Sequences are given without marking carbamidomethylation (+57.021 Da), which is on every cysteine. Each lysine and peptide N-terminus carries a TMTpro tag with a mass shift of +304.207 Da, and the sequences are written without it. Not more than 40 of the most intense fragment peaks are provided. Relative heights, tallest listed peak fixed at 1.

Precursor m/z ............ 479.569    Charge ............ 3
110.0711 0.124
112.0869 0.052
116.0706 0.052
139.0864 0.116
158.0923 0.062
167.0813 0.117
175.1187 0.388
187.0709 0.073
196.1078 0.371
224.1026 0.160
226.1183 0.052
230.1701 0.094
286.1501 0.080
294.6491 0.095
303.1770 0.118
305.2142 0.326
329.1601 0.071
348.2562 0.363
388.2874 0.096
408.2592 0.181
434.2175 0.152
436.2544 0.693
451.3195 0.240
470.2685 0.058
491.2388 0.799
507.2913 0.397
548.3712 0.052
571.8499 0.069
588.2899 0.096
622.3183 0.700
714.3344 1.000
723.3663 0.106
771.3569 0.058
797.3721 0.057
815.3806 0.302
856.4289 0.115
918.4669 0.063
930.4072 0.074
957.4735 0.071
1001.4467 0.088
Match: MADTGS[-18.0106]PGMQR
Assignment confidence: 90%
Share of listed intensity explained: 77% | Backbone bonds with an ion: 10 of 10 | Stretches of unproven order: none
Peak annotations:
110.0711 0.124 [?]
112.0869 0.052 [imm(R-NH3)]
116.0706 0.052 [?]
139.0864 0.116 [int(S[-18.0106]P-CO)]
158.0923 0.062 [y1-NH3]
167.0813 0.117 [int(S[-18.0106]P)]
175.1187 0.388 [y1]
187.0709 0.073 [int(AD)]
196.1078 0.371 [?]
224.1026 0.160 [int(GS[-18.0106]P)]
226.1183 0.052 [?]
230.1701 0.094 [?]
286.1501 0.080 [y2-NH3]
294.6491 0.095 [y5^2]
303.1770 0.118 [y2]
305.2142 0.326 [whole tag]
329.1601 0.071 [y6^2]
348.2562 0.363 [?]
388.2874 0.096 [?]
408.2592 0.181 [a1]
434.2175 0.152 [y3]
436.2544 0.693 [b1]
451.3195 0.240 [?]
470.2685 0.058 [?]
491.2388 0.799 [y4]
507.2913 0.397 [b2]
548.3712 0.052 [?]
571.8499 0.069 [?]
588.2899 0.096 [y5]
622.3183 0.700 [b3]
714.3344 1.000 [y7]
723.3663 0.106 [b4]
771.3569 0.058 [?]
797.3721 0.057 [y8-H2O]
815.3806 0.302 [y8]
856.4289 0.115 [?]
918.4669 0.063 [?]
930.4072 0.074 [y9]
957.4735 0.071 [?]
1001.4467 0.088 [y10]

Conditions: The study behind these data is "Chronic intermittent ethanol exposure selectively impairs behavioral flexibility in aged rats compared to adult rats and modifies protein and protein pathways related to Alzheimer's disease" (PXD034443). Source organism: Rattus norvegicus. Sample details: material: hippocampus; time: aged (70 weeks old at start); extract: phosphopeptide enrichment; tmt mix: ethanol gavage and water gavage rats; fraction: 4. Digestion enzyme: trypsin. Data were collected on Q Exactive HF.